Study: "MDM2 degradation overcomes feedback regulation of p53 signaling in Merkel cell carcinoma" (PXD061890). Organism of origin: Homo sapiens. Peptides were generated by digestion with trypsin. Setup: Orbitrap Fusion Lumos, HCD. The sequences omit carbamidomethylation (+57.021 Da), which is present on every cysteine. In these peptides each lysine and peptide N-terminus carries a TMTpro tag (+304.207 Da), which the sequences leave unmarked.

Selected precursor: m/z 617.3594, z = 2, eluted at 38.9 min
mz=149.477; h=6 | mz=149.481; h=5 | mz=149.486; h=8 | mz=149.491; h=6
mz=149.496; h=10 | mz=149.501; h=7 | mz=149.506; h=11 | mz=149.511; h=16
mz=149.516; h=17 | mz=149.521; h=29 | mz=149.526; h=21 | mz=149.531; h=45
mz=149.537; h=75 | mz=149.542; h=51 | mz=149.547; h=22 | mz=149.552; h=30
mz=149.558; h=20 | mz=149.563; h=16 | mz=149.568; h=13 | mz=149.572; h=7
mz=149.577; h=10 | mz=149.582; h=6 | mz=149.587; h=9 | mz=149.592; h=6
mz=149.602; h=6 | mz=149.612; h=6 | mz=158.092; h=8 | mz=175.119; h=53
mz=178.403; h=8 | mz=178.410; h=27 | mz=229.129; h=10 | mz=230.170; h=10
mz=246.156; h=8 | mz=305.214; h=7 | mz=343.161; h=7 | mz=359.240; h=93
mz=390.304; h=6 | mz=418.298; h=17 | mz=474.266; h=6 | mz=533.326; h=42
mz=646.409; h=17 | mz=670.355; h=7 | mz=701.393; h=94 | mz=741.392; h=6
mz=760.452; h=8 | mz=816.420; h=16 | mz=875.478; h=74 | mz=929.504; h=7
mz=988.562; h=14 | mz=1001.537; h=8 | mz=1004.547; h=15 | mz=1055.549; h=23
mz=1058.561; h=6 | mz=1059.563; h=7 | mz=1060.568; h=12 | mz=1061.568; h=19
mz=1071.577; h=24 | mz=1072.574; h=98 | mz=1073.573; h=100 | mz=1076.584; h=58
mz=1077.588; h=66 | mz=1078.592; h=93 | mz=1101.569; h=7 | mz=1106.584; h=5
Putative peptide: LDLNDLAR
Conf.: secure, 99%
Could also be: n/a
Formula: C47[13C]7H93N13[15N]2O17
Intensity explained: 31%
Backbone bonds with an ion: 7 of 7
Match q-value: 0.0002
Observed mass: 1232.704 Da
Residues the ladder does not order: none
Marked peaks: y1 at 175.12 | y2 at 246.16 | y3 at 359.24 | y4 at 474.27 | y6 at 701.39 | y7 at 816.42 | b1 at 418.30 | b2 at 533.33 | b3 at 646.41 | b4 at 760.45 | b5 at 875.48 | b6 at 988.56 | y1-NH3 at 158.09 | y2-NH3 at 229.13 | a1 at 390.30 | internal DLN at 343.16 | whole tag at 305.21